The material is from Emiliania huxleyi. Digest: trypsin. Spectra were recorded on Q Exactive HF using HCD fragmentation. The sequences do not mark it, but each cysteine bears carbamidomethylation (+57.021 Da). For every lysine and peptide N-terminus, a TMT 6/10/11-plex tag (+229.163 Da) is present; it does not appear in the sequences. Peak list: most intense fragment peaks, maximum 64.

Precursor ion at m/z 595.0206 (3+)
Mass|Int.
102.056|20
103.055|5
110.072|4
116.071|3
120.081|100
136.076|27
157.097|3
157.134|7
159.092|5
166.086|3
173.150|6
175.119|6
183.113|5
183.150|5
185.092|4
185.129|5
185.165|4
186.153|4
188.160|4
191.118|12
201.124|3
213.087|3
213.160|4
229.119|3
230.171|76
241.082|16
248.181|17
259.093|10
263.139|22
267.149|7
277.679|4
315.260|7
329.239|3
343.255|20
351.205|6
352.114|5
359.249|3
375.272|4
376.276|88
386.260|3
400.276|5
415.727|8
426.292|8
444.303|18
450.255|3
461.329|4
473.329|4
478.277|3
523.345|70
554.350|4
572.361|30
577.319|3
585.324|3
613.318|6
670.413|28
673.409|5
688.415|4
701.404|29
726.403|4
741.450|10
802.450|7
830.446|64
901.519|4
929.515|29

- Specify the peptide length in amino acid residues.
  Length: 11 residues.

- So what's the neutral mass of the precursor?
  Applying (m/z − 1.00728) × 3 yields 1782.040 Da.

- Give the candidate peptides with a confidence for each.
  LTQEEVLAFFK
Confidence: confident, 99%

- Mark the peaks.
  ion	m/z
y1	376.276
y2	523.345
y3	670.413
y4	741.450
b1	343.255
b2	444.303
b3	572.361
b4	701.404
b5	830.446
b6	929.515
y1-NH3	359.249
b2-H2O	426.292
b3-H2O	554.350
a1	315.260
a4	673.409
a5	802.450
a6	901.519
internal-LA-CO	157.134
internal-LA	185.129
internal-VL-CO	185.165
internal-EV-CO	201.124
internal-VL	213.160
internal-EV	229.119
internal-EE-H2O	241.082
internal-EE	259.093
imm(E)	102.056
imm(F)	120.081
cleaved tag	230.171

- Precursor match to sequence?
  The mass error is +3.7 ppm, as the calculated m/z is 595.0184.